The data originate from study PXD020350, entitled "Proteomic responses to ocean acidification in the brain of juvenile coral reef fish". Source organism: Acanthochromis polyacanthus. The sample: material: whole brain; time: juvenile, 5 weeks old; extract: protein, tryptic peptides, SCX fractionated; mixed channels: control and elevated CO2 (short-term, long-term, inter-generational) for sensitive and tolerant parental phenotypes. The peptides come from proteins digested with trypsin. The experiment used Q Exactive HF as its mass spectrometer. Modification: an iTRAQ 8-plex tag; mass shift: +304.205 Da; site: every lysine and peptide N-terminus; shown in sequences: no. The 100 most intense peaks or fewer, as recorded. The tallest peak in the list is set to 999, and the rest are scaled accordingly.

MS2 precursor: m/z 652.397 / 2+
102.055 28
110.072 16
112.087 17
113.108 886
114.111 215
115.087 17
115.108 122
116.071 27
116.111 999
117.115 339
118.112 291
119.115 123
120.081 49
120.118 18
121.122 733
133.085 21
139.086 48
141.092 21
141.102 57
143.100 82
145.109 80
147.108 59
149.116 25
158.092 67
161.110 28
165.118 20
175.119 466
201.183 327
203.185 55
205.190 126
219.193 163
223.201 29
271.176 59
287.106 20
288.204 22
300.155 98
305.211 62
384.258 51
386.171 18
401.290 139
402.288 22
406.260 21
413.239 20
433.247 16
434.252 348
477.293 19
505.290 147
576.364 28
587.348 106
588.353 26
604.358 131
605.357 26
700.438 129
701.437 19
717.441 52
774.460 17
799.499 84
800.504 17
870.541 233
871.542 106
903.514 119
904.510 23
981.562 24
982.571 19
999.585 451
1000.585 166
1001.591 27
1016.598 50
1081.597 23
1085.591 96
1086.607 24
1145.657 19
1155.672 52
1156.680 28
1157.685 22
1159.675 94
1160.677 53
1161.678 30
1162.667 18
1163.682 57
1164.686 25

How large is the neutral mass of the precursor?
Taking the proton mass 1.00728 off the m/z and then multiplying by 2 gives 1302.779 Da.

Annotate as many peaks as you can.
175.119 y1 +R, 288.204 y2 +L, 401.290 y3 +L, 587.348 y5 +GE, 700.438 y6 +L, 799.499 y7 +V, 870.541 y8 +A, 434.252 b1 +E, 505.290 b2 +A, 604.358 b3 +V, 717.441 b4 +L, 774.460 b5 +G, 903.514 b6 +E, 1016.598 b7 +L, 158.092 y1-NH3, 271.176 y2-NH3, 384.258 y3-NH3, 406.260 a1, 477.293 a2, 576.364 a3, 300.155 int LGE, 413.239 int LGEL, 102.055 immonium E, 112.087 immonium R-NH3, 305.211 cleaved tag, 113.108 reporter, 114.111 reporter, 115.108 reporter, 116.111 reporter, 117.115 reporter, 118.112 reporter, 119.115 reporter, 120.118 reporter, 121.122 reporter, 588.353 y5 isotope, 605.357 b3 isotope, 701.437 y6 isotope, 800.504 y7 isotope, 871.542 y8 isotope, 904.510 b6 isotope

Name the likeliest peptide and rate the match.
EAVLGELLR, 99%

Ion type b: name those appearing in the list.
b1, b2, b3, b4, b5, b6 and b7.